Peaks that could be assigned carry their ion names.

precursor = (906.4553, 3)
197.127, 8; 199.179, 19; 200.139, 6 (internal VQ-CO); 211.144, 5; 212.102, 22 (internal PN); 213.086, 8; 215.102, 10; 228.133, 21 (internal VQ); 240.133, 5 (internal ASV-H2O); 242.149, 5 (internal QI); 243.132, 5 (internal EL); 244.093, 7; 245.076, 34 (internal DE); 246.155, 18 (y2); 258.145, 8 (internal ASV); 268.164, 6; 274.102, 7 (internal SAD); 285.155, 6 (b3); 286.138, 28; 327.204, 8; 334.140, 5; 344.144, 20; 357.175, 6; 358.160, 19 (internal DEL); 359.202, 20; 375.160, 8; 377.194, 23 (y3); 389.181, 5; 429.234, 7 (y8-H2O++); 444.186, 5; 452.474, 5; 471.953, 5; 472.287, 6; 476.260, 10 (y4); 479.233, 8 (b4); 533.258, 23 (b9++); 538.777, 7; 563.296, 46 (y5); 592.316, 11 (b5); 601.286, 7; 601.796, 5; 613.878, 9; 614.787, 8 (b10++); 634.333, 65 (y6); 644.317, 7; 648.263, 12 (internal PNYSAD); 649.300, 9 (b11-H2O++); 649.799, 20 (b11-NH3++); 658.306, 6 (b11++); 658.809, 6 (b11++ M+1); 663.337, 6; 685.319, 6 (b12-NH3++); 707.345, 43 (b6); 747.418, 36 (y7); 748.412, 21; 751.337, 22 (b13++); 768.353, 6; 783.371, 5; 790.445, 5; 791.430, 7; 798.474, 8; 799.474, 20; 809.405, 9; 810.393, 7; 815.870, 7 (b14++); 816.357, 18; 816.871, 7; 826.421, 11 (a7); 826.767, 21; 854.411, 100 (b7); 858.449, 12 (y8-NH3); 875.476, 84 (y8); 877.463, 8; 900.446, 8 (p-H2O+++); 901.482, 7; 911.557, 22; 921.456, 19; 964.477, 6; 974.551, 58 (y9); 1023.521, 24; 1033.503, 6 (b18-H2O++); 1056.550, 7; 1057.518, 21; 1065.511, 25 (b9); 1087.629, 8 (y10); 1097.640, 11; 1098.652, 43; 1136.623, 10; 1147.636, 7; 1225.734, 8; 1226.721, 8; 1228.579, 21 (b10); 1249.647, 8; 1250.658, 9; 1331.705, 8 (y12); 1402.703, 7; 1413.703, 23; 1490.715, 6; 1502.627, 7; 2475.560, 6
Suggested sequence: IGNH[Carbamidomethyl]IDFPNYSADELVQIASVMAR
How sure: 25%
Alternatives: [Carbamidomethyl]-IGNHIDFPNYSADELVQIASVMAR, probability 10%; something else, probability 65%
Localization is not certain.
Observed mass: 2716.344 Da

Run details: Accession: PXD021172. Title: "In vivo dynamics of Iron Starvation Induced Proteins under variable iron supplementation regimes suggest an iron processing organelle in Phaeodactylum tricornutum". Sample: Phaeodactylum tricornutum. Sample conditions: material: cells. Proteins were subjected to digestion with trypsin. The mass spectrometer was Q Exactive Plus.